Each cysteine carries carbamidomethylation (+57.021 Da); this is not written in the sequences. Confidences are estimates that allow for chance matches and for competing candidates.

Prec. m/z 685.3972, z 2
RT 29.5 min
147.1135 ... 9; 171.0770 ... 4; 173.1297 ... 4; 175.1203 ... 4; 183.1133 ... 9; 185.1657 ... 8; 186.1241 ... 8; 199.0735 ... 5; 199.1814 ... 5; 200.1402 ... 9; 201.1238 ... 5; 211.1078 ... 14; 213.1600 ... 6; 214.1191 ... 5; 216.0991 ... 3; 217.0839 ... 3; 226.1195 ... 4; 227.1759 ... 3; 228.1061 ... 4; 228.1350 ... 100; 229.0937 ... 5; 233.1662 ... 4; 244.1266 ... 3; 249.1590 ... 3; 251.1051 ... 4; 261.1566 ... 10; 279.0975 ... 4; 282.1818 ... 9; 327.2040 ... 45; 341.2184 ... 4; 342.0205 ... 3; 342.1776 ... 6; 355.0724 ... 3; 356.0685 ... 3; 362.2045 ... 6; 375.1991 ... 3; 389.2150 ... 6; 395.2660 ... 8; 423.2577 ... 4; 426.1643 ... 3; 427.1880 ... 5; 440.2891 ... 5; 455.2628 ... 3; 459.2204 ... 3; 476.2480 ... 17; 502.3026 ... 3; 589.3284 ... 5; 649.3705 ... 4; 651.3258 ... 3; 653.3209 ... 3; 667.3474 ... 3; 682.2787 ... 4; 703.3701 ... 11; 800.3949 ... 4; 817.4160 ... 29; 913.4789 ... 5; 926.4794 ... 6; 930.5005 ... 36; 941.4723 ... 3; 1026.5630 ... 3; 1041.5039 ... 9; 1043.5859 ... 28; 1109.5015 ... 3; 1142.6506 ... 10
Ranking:
1. LNVLLNNINTNK, very high
PTMs: none
Calculated monoisotopic mass: 1368.7725 Da
Share of listed intensity explained: 75%
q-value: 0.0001
Stretches of unproven order: L1-N2
Interpreted peaks: 147.1135 y1, 261.1566 y2, 362.2045 y3, 476.2480 y4, 589.3284 y5, 703.3701 y6, 817.4160 y7, 930.5005 y8, 1043.5859 y9, 1142.6506 y10, 228.1350 b2, 327.2040 b3, 440.2891 b4, 244.1266 y2-NH3, 459.2204 y4-NH3, 800.3949 y7-NH3, 913.4789 y8-NH3, 1026.5630 y9-NH3, 211.1078 b2-NH3, 423.2577 b4-NH3, 200.1402 a2, 185.1657 internal-VL-CO, 186.1241 internal-NV-CO, 199.1814 internal-LL-CO, 213.1600 internal-VL, 214.1191 internal-NV, 216.0991 internal-NT, 227.1759 internal-LL, 229.0937 internal-NN, 341.2184 internal-LLN, 342.1776 internal-LNN, 455.2628 internal-LLNN

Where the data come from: The sample: organism: Plasmodium falciparum; strain: NF54; extract: streptavidin pull-down of biotinylated proteins; method: nanoLC-MS/MS Orbitrap Exploris 480 DDA positive mode. Proteins were proteolysed with trypsin. MS/MS fragmentation: HCD.